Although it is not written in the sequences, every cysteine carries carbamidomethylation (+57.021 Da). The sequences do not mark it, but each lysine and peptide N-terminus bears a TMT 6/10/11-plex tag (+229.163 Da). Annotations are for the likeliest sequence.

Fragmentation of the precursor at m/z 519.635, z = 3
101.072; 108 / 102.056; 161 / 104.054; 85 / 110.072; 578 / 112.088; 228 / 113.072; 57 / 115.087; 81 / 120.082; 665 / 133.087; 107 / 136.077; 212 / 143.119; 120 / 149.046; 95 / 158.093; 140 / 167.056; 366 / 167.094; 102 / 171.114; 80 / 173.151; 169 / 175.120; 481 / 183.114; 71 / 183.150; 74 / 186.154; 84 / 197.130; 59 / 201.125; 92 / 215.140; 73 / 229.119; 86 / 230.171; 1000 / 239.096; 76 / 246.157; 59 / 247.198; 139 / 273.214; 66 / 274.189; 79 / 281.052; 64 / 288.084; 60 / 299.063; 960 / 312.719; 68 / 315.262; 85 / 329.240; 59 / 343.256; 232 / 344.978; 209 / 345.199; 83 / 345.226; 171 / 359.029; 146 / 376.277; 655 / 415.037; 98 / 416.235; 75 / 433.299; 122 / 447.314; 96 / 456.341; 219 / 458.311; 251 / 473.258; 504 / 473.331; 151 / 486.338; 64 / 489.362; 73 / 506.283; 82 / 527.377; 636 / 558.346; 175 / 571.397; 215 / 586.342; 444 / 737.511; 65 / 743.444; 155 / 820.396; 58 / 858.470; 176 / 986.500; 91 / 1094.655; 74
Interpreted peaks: 112.088 (immonium R-NH3); 158.093 (y1-NH3); 175.120 (y1); 230.171 (whole tag); 274.189 (y2); 288.084 (DGD internal); 345.199 (b1); 345.226 (y3); 416.235 (b2); 458.311 (y4); 473.258 (b3); 558.346 (a4); 571.397 (y5); 586.342 (b4); 743.444 (y7); 858.470 (y8); 986.500 (b8)
Top candidate: DAGILDGDLLAVR
Assignment confidence: high, 99%
Next best: nothing close
PTMs: only the fixed ones
Chemical formula: C65[13C]4H118N17[15N]O22
Cleavages seen: 11 of 12
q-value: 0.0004
Organism: Cupriavidus necator

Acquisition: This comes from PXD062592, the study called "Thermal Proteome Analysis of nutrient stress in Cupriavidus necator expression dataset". The sample comes from Cupriavidus necator H16. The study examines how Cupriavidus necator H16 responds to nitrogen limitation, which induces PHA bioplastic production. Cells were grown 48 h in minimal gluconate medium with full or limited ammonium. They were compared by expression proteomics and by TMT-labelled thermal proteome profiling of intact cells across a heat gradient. Experimental condition: strain: H16; material: cells. For digestion, trypsin was used. Instrument: Q Exactive. These are deconvoluted peaks, so an ion of higher charge, the precursor included, can appear at its 1+ m/z.